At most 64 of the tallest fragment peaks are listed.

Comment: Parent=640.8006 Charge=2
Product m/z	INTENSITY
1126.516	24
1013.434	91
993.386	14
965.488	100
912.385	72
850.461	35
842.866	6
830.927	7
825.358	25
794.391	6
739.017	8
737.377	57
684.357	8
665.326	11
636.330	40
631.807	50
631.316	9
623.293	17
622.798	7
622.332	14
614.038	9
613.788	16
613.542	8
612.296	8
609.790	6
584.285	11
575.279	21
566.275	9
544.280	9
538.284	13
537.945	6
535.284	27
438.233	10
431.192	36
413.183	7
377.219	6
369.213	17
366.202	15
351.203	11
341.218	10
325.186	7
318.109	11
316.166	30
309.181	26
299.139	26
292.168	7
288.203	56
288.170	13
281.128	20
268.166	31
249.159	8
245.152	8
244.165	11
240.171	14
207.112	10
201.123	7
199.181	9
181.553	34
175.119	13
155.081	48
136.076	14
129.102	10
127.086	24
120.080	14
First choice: GPLTSC(+57.02)DFDLR [99%]
Formula: C54H85N15O19S | Precursor mass error: -0.0 ppm | Bond coverage: 8 of 10 | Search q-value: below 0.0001 | Protein: Dedicator of cytokinesis protein 8 (Dock8, Q8C147) | Order not fixed by the main ion series: D7-D9
Labelled peaks:
y1	175.119
y2	288.203
y5	665.326
y6	825.358
y6(2+)	413.183
y7	912.385
y8	1013.434
y9	1126.516
y10(2+)	612.296
b2	155.081
b3	268.166
b4	369.213
b9	993.386
b4-H2O	351.203
b5-H2O	438.233
a2	127.086
a3	240.171
a4	341.218
imm F	120.080

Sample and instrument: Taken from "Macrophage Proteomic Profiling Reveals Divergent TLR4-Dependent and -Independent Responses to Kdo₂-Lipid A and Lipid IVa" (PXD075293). The analysed material came from Mus musculus. Experimental condition: strain: immortalized bone-marrow-derived macrophages (iBMDM); material: cells; genotype: wild type; treatment: Pam3CSK4 priming then transfected Kdo2-lipid A (double stimulation); time: 6 h priming then 24 h transfection. Digestion enzyme: trypsin. Note that the data were acquired on LTQ Orbitrap Elite with HCD fragmentation.